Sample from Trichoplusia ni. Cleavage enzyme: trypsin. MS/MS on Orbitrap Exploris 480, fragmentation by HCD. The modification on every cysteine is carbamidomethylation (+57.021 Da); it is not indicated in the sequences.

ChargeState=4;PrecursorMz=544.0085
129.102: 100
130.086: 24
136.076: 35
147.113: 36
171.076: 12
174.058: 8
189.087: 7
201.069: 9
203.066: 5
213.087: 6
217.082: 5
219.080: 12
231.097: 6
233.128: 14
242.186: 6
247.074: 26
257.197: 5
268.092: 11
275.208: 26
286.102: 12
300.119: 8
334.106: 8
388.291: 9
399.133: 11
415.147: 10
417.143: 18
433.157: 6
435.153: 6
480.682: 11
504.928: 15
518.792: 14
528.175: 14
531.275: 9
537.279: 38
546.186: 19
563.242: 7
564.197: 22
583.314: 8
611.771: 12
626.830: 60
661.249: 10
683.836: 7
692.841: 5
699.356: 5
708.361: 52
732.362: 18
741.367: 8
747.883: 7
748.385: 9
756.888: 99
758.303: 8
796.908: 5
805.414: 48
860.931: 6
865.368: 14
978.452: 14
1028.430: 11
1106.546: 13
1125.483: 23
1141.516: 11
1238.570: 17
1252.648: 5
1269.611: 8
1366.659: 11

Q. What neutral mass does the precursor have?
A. Neutral mass = 4 × (m/z − 1.00728) = 2172.005 Da.

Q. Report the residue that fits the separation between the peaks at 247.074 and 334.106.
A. The gap amounts to 87.032; the matching residue is serine (S) at residue mass 87.032.

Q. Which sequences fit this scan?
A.
- MDSTEPPYSESRFEEIKK, probability 99%

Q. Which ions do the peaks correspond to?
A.
m/z 129.102: y1-H2O
m/z 130.086: y1-NH3
m/z 136.076: Y immonium
m/z 147.113: y1
m/z 171.076: internal-ST-H2O
m/z 189.087: internal-ST
m/z 203.066: internal-DS
m/z 213.087: internal-TE-H2O
m/z 217.082: internal-SE
m/z 219.080: a2
m/z 231.097: internal-TE
m/z 242.186: internal-IK
m/z 247.074: b2
m/z 257.197: y2-H2O
m/z 275.208: y2
m/z 334.106: b3
m/z 388.291: y3
m/z 417.143: b4-H2O
m/z 433.157: internal-DSTE
m/z 435.153: b4
m/z 504.928: y12+++
m/z 518.792: y8++
m/z 537.279: y13+++
m/z 546.186: b5-H2O
m/z 564.197: b5
m/z 583.314: y9++
m/z 626.830: y10++
m/z 661.249: b6
m/z 699.356: y11-H2O++
m/z 708.361: y11++
m/z 747.883: y12-H2O++
m/z 748.385: y12-H2O++ isotope
m/z 756.888: y12++
m/z 758.303: b7
m/z 796.908: y13-NH3++
m/z 805.414: y13++
m/z 860.931: y14-H2O++
m/z 1252.648: y10

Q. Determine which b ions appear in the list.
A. b2, b3, b4, b5, b6 and b7.

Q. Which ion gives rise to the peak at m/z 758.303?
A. The signal at m/z 758.303 is annotated b7: the first 7 residues (MDSTEPP), charge 1+.

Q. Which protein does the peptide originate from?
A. Elongation factor 1-alpha (LOC113501794, A9XXA7), residues 155 to 172; number of other genes with the same peptide: 1.